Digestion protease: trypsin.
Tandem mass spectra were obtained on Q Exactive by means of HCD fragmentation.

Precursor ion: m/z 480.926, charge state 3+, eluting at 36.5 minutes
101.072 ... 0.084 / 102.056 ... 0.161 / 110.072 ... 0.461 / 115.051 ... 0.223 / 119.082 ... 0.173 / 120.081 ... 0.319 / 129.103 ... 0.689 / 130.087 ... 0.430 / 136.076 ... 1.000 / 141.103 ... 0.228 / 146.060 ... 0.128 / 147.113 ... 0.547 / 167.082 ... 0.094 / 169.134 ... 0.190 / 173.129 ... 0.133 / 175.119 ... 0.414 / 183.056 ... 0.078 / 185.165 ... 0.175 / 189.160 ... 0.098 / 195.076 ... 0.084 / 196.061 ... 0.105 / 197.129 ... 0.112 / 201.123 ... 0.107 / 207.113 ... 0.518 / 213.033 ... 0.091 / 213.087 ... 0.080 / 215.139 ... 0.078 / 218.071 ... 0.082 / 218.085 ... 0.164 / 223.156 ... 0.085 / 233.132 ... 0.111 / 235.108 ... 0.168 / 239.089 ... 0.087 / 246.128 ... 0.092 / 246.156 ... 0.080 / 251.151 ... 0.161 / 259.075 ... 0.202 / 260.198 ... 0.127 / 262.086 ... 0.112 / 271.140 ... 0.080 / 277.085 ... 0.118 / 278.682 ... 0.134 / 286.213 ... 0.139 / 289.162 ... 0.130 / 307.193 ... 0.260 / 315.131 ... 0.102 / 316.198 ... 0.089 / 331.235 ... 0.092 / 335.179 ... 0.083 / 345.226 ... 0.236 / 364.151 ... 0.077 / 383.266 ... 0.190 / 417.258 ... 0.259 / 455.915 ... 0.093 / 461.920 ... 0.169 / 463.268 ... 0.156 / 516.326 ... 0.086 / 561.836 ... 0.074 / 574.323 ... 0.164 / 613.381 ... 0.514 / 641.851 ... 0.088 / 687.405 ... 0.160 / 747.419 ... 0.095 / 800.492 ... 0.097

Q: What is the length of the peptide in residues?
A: 11 amino acid residues.

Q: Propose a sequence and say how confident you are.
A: TC(cam)K(gg)HLLNEALK (99%)

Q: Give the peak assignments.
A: 102.06 = E immonium; 110.07 = H immonium; 129.10 = y1-H2O; 130.09 = y1-NH3; 147.11 = y1; 260.20 = y2; 262.09 = b2; 331.24 = y3; 574.32 = y5; 687.41 = y6; 800.49 = y7